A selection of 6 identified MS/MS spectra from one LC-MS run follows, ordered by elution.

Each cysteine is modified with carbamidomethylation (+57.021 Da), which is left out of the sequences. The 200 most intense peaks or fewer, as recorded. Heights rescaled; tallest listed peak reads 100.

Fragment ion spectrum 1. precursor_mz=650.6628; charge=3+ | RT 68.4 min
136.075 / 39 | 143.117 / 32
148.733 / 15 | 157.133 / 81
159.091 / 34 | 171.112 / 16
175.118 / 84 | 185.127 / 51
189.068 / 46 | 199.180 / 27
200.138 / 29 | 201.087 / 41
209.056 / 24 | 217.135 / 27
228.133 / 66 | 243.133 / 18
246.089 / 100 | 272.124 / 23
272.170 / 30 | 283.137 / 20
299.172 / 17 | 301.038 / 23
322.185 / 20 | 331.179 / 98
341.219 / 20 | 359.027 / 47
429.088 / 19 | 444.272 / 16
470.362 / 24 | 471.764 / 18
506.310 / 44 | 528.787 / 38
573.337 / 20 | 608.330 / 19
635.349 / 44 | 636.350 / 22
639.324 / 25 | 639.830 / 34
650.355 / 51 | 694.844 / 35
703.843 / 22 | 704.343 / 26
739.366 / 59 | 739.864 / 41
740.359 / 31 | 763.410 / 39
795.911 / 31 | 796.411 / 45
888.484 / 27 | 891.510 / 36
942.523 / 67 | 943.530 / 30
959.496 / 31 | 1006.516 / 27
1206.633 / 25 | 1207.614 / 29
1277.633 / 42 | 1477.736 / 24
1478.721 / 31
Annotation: 175.118 = y1 +R, 322.185 = y2 +F, 506.310 = y4 +AL, 635.349 = y5 +E, 763.410 = y6 +Q, 891.510 = y7 +K, 1006.516 = y8 +D, 1206.633 = y10 +AE, 1277.633 = y11 +A, 639.324 = y11++, 703.843 = y12++ +E, 1477.736 = y13 +A, 739.366 = y13++, 795.911 = y14++ +I, 189.068 = b2 +MG, 246.089 = b3 +G, 694.844 = y12-H2O++, 796.411 = b9-H2O, 228.133 = int(GGI), 272.124 = int(AEA), 341.219 = int(GGII), 636.350 = y5 isotope, 639.830 = y11++ isotope, 704.343 = y12++ isotope, 739.864 = y13++ isotope
Candidate peptides:
  MGGIIAEAAEDKQEALFR picked at isotope +1, confident, 99%
Residues the ladder does not order: M1-G2, A9-E10, A15-L16

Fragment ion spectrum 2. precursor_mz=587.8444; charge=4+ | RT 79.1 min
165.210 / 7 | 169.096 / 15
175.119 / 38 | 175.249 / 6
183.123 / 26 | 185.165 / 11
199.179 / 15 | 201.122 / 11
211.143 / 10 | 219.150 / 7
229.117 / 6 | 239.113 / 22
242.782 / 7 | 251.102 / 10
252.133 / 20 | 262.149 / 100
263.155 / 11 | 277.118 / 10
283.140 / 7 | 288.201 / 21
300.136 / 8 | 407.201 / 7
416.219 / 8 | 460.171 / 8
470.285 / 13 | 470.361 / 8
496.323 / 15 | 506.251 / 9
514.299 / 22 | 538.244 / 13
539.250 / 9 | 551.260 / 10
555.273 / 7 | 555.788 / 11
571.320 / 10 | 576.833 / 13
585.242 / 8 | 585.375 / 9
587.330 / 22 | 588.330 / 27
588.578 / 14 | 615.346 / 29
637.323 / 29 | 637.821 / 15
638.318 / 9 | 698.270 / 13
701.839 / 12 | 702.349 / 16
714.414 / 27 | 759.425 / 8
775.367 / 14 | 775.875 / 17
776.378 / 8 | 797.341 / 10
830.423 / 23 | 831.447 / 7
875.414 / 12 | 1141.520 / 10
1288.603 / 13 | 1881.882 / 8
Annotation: 175.119 = y1 +R, 288.201 = y2 +I, 514.299 = y4 +PE, 615.346 = y5 +T, 714.414 = y6 +V, 576.833 = b11++, 759.425 = b15-NH3++
Candidate peptides:
  EKKPLSALVADLPATVVTPEIR picked at isotope +1, probable, 90%
Residues the ladder does not order: E1-D11, L12-V16, P19-E20

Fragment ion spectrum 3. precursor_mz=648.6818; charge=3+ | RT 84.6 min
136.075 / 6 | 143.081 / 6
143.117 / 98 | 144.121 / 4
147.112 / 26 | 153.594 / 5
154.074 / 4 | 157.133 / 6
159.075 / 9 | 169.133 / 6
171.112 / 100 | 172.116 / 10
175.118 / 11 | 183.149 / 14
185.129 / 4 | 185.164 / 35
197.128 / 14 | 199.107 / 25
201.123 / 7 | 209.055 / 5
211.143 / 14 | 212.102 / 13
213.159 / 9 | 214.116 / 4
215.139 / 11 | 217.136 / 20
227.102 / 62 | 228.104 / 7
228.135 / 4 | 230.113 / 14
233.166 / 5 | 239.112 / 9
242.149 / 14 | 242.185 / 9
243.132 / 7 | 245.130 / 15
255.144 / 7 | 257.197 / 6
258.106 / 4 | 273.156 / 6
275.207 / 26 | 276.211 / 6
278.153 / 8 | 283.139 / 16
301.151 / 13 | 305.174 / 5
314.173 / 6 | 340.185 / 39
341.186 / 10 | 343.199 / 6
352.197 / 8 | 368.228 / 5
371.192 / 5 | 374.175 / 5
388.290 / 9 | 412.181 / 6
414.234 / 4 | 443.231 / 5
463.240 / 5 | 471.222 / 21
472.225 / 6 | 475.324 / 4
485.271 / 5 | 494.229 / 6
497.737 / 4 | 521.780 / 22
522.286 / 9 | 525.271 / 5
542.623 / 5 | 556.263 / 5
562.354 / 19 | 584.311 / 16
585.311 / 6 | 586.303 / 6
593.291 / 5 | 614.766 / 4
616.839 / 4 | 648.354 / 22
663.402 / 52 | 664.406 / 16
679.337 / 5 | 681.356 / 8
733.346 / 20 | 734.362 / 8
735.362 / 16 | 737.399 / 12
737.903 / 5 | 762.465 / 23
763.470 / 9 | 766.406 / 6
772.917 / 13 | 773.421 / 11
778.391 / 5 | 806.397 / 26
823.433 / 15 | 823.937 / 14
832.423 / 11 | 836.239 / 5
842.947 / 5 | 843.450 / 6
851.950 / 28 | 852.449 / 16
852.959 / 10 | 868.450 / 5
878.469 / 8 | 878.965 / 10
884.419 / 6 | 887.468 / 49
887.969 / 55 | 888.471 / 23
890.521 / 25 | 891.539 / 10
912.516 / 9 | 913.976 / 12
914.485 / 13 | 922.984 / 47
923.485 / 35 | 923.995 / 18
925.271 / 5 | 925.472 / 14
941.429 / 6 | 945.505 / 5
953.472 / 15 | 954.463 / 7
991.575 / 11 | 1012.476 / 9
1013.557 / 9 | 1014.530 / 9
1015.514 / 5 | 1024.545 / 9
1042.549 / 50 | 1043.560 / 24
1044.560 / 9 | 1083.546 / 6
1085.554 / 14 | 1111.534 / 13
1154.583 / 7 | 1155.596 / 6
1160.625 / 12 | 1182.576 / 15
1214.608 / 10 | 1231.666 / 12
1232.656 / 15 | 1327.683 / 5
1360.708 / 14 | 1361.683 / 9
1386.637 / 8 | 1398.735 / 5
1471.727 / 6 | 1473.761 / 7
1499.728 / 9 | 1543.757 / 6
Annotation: 147.112 = y1 +K, 275.207 = y2 +K, 388.290 = y3 +L, 475.324 = y4 +S, 562.354 = y5 +S, 663.402 = y6 +T, 762.465 = y7 +V, 890.521 = y9 +GA, 991.575 = y10 +T, 1360.708 = y13 +E[+21.9819]AF, 737.399 = y14++ +L, 772.917 = y15++ +A, 823.433 = y16++ +T, 851.950 = y17++ +G, 887.468 = y18++ +A, 922.984 = y19++ +A, 171.112 = b2 +VA, 242.149 = b3 +A, 735.362 = b8, 806.397 = b9 +A, 953.472 = b10 +F, 1111.534 = b12 +TG, 1182.576 = b13 +A, 257.197 = y2-H2O, 842.947 = y17-H2O++, 878.469 = y18-H2O++, 913.976 = y19-H2O++, 143.117 = a2, 925.472 = a10, 1083.546 = a12, 1154.583 = a13, 143.081 = int(AA), 157.133 = int(AL-CO), 159.075 = int(GT), 185.129 = int(AL), 201.123 = int(VT), 212.102 = int(AGT-H2O), 228.135 = int(GAV), 230.113 = int(AGT), 242.185 = int(LK), 301.151 = int(AAGT), 343.199 = int(GTAL), 144.121 = a2 isotope, 172.116 = b2 isotope, 276.211 = y2 isotope, 664.406 = y6 isotope, 737.903 = y14++ isotope, 763.470 = y7 isotope, 773.421 = y15++ isotope, 823.937 = y16++ isotope, 843.450 = y17-H2O++ isotope, 852.449 = y17++ isotope, 878.965 = y18-H2O++ isotope, 887.969 = y18++ isotope, 888.471 = y18++ 2nd isotope, 914.485 = y19-H2O++ isotope, 923.485 = y19++ isotope, 1155.596 = a13 isotope
Candidate peptides:
  VAAGTALEAFTGAVTSSLKK plus a sodium ion in place of a proton (+21.982 Da), site not determined, probable, 90%

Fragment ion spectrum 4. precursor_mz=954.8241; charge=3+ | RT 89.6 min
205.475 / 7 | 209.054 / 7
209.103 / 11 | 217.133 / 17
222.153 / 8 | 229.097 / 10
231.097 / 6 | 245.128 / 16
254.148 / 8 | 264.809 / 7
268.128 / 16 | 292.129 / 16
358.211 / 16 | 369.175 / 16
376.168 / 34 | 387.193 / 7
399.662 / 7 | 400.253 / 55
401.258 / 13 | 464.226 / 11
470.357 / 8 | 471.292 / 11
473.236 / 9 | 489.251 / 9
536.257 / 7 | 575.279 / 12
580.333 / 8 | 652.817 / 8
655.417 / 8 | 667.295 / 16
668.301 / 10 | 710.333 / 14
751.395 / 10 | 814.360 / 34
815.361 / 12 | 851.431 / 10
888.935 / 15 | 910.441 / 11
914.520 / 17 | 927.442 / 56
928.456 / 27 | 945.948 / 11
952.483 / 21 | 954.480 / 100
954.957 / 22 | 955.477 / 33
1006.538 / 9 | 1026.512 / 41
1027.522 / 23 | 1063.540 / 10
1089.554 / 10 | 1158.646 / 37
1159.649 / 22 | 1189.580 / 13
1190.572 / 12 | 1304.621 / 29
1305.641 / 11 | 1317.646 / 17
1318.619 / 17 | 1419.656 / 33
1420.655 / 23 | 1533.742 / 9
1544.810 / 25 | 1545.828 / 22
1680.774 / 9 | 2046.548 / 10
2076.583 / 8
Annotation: 400.253 = y4, 471.292 = y5 +A, 655.417 = y7 +AL, 914.520 = y10 +GTT, 1158.646 = y12 +PF, 1544.810 = y16, 209.103 = b2 +AH, 536.257 = b6, 667.295 = b7 +M, 814.360 = b8 +F, 927.442 = b9 +L, 464.226 = b9++, 1026.512 = b10 +V, 1189.580 = b11 +Y, 1317.646 = b12 +Q, 1089.554 = y21-NH3++, 217.133 = int(PF-CO), 245.128 = int(PF), 254.148 = int(PGV), 292.129 = int(YQ), 575.279 = int(PFGTTA), 401.258 = y4 isotope, 668.301 = b7 isotope, 815.361 = b8 isotope, 1027.522 = b10 isotope, 1159.649 = y12 isotope
Candidate peptides:
  AHGGVNMFLVYQPSTTPFGTTALAPGVK picked at isotope +1, probable, 90%
Residues the ladder does not order: A1-H2, G3-N6, P13-T16, P17-F18, G19-T21, A22-L23, P25-K28

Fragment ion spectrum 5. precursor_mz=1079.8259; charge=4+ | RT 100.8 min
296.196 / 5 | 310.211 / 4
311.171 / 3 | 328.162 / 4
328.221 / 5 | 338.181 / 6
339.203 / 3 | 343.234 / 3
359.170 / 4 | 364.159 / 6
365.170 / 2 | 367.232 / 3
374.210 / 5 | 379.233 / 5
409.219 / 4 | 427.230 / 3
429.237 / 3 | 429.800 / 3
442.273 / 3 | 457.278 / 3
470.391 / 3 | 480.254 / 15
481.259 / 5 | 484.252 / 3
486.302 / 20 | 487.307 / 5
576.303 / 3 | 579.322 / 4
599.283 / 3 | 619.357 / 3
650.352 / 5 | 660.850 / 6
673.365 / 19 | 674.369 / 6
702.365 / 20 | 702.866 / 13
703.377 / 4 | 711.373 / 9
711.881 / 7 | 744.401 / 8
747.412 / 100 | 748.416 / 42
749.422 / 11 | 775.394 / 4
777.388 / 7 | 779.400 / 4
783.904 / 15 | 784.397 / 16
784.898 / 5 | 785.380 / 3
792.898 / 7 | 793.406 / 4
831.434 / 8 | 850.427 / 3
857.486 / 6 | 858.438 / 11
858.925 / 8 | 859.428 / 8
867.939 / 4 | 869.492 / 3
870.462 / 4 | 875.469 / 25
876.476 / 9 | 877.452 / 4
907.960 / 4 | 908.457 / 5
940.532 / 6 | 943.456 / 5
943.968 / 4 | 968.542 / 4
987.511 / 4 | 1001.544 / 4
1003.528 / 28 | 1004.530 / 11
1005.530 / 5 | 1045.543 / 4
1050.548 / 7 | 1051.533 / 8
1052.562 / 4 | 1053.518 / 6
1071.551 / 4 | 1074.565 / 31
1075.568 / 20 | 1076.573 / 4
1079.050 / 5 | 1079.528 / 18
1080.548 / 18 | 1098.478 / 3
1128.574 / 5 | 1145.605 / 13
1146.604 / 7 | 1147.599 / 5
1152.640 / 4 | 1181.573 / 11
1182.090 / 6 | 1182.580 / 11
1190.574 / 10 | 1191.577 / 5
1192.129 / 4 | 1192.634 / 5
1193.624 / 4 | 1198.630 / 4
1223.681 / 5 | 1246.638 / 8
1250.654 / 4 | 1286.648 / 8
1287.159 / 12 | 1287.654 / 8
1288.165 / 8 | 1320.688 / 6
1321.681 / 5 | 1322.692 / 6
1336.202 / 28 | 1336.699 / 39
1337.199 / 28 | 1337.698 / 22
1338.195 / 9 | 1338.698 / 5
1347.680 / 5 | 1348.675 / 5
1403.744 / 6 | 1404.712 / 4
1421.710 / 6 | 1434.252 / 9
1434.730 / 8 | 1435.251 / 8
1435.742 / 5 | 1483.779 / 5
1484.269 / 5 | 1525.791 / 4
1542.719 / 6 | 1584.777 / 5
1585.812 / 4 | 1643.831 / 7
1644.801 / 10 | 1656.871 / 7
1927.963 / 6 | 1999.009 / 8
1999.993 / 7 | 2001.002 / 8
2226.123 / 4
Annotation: 338.181 = y2 +YR, 409.219 = y3 +A, 480.254 = y4 +A, 579.322 = y5 +V, 650.352 = y6 +A, 747.412 = y7 +P, 374.210 = y7++, 875.469 = y8 +Q, 1003.528 = y9 +Q, 1074.565 = y10 +A, 1145.605 = y11 +A, 1246.638 = y12 +T, 1347.680 = y13 +T, 619.357 = b5, 831.434 = b7 +PD, 1045.543 = b9 +TL, 1320.688 = b12 +FGA, 660.850 = b12++, 1421.710 = b13 +T, 711.373 = b13++, 1584.777 = b14 +Y, 792.898 = b14++, 858.438 = b15++ +M, 907.960 = b16++ +V, 1927.963 = b17 +L, 1999.009 = b18 +A, 1181.573 = b21++ +PEH, 1286.648 = b23++ +PL, 1336.202 = b24++ +V, 1434.252 = b26++ +PV, 1483.779 = b27++ +V, 1128.574 = y11-NH3, 1403.744 = b13-H2O, 1404.712 = b13-NH3, 702.365 = b13-H2O++, 783.904 = b14-H2O++, 784.397 = b14-NH3++, 1525.791 = b28-NH3++, 296.196 = int(VPV), 310.211 = int(PLV), 328.162 = int(AQQ), 339.203 = int(PAVA), 364.159 = int(PEH), 673.365 = int(PEHPLV), 481.259 = y4 isotope, 674.369 = int(PEHPLV) isotope, 702.866 = b13-H2O++ isotope, 711.881 = b13++ isotope, 748.416 = y7 isotope, 749.422 = y7 2nd isotope, 784.898 = b14-NH3++ isotope, 793.406 = b14++ isotope, 876.476 = y8 isotope, 908.457 = b16++ isotope, 1004.530 = y9 isotope, 1005.530 = y9 2nd isotope, 1075.568 = y10 isotope, 1076.573 = y10 2nd isotope, 1146.604 = y11 isotope, 1147.599 = y11 2nd isotope, 1287.159 = b23++ isotope, 1287.654 = b23++ 2nd isotope, 1288.165 = b23++ 3rd isotope, 1321.681 = b12 isotope, 1322.692 = b12 2nd isotope, 1336.699 = b24++ isotope, 1337.199 = b24++ 2nd isotope, 1337.698 = b24++ 3rd isotope, 1348.675 = y13 isotope, 1484.269 = b27++ isotope
Candidate peptides:
  IFTTRPDTLFGATYMVLAPEHPLVPVVTTAAQQPAVAAYR picked at isotope +3, confident, 99%
Residues the ladder does not order: I1-R5, P6-D7, T8-L9, F10-A12, P19-H21, P22-L23, P25-V26, Y39-R40

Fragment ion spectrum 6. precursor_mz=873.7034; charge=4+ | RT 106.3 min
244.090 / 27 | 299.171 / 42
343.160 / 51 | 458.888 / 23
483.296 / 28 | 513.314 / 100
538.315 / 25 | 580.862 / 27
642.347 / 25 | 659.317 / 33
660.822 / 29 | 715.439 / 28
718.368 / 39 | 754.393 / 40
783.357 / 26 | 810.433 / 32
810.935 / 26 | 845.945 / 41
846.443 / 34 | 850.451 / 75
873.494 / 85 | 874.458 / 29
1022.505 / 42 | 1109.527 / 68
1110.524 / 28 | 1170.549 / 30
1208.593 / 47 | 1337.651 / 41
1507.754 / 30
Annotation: 513.314 = y4, 642.347 = y5 +E, 850.451 = y7 +HA, 1022.505 = y9 +GD, 1109.527 = y10 +S, 1208.593 = y11 +V, 718.368 = y13++ +VQ, 810.433 = y15++ +LA, 845.945 = y16++ +A, 343.160 = b3 +VNE, 1170.549 = b10, 783.357 = b7-NH3, 244.090 = int(NE), 299.171 = int(ANL), 810.935 = y15++ isotope, 846.443 = y16++ isotope, 1110.524 = y10 isotope
Candidate peptides:
  VNELTNELEQFLAANLALAVQVSGDHAEPIQR picked at isotope +2, probable, 90%
Residues the ladder does not order: V1-E3, L4-Q10, F11-L16, L18-A19, V20-Q21, G24-D25, H26-A27, P29-R32

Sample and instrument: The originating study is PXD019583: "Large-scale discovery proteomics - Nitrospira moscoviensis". Organism: Nitrospira moscoviensis. The sample: run type: fraction series; strain: M-1; genome: NZ_CP011801.1; material: cells; medium: NOB mineral salts medium with nitrite; setting: membrane bioreactor, steady state; extract: soluble protein fraction, high pH reversed-phase fractionated; fraction: high pH fraction 8. The peptides result from digestion with trypsin. Mass spectrometer: Q Exactive.